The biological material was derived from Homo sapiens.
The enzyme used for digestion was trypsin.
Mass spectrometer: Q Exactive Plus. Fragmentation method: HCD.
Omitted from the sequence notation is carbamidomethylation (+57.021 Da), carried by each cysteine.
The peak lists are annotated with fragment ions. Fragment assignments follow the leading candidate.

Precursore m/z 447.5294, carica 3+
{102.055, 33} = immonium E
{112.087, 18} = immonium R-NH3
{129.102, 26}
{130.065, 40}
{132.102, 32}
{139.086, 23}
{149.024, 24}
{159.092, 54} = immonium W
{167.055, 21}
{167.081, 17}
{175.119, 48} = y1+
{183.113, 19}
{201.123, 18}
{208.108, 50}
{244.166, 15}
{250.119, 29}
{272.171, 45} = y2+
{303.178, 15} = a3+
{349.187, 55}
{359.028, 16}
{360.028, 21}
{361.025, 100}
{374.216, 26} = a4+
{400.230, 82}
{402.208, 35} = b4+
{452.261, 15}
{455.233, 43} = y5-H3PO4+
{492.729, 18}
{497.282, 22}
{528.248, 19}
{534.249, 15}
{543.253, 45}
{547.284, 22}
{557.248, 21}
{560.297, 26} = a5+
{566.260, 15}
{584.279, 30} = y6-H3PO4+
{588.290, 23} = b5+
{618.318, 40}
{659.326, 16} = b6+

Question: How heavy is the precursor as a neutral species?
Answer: (m/z − 1.00728) × 3 = 1339.566 Da.

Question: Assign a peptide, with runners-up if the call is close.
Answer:
1. RSSAWAEGGS(+79.97)PR (confidence 0.99)

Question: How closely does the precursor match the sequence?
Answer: Theoretical m/z = 447.5296, thus error = -0.5 ppm.

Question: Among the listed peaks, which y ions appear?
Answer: y1 and y2.